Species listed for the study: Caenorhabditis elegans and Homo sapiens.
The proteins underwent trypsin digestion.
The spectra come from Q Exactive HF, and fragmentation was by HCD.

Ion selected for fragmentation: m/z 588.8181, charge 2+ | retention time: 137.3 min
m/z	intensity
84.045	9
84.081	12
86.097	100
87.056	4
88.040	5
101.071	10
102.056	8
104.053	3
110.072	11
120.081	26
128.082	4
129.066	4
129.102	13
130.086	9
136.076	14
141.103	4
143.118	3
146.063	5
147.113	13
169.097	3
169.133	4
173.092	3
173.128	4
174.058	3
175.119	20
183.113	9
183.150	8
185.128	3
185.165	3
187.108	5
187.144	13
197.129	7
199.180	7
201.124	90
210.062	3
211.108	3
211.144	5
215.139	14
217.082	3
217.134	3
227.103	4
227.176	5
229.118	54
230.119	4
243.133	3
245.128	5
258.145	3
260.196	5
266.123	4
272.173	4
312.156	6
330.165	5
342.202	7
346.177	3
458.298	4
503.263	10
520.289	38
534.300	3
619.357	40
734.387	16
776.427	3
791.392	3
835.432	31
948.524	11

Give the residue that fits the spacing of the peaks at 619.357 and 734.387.
The spacing comes out at 115.030. That corresponds to aspartate (D), residue mass 115.027.

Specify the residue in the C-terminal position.
Arginine, symbol R.

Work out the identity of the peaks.
m/z 175.119: y1 +R
m/z 520.289: y4 +PFT
m/z 619.357: y5 +V
m/z 734.387: y6 +D
m/z 835.432: y7 +T
m/z 948.524: y8 +L
m/z 229.118: b2 +DL
m/z 342.202: b3 +L
m/z 503.263: y4-17
m/z 211.108: b2-18
m/z 88.040: a1
m/z 201.124: a2
m/z 169.133: VP-28 internal
m/z 187.144: LT-28 internal
m/z 197.129: VP internal
m/z 199.180: LL-28 internal
m/z 215.139: LT internal
m/z 217.082: TD internal
m/z 217.134: PF-28 internal
m/z 227.176: LL internal
m/z 245.128: PF internal
m/z 312.156: DVP internal
m/z 330.165: LTD internal
m/z 346.177: PFT internal
m/z 86.097: imm(L/I)
m/z 120.081: imm(F)

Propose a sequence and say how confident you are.
1. DLLTDVPFTR (firm)

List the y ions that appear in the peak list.
y1, y4, y5, y6, y7 and y8.

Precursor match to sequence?
The error is +2.6 ppm, given a calculated m/z of 588.8166.

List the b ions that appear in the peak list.
b2 and b3.